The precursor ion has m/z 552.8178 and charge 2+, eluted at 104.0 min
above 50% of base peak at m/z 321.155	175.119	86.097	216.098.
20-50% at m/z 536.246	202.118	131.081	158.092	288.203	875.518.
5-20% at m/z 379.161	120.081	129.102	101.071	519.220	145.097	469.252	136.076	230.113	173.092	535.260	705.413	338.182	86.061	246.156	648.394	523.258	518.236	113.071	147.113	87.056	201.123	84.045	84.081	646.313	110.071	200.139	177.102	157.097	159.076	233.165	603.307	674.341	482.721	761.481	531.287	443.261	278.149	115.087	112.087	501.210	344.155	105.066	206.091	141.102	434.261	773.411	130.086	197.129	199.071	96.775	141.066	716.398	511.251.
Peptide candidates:
1. [+57.0215]-TANITLSVTK (confidence 65%)
Neutral mass: 1103.621 Da
Fragment ions: 147.113 -> y1 +K, 434.261 -> y4 +SVT, 648.394 -> y6 +TL, 761.481 -> y7 +I, 875.518 -> y8 +N, 159.076 -> b1 +[+57.0215]-T, 230.113 -> b2 +A, 344.155 -> b3 +N, 129.102 -> y1-18, 130.086 -> y1-17, 131.081 -> a1, 202.118 -> a2, 84.081 -> K-17 immonium, 86.097 -> L/I immonium, 87.056 -> N immonium

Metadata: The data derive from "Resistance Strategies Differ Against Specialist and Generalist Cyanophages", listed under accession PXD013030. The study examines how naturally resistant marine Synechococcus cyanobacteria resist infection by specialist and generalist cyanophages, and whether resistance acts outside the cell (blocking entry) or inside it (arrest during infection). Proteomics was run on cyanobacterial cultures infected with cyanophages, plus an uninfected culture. Digestion protease: trypsin. The instrument in this experiment was Q Exactive; ions were fragmented by HCD.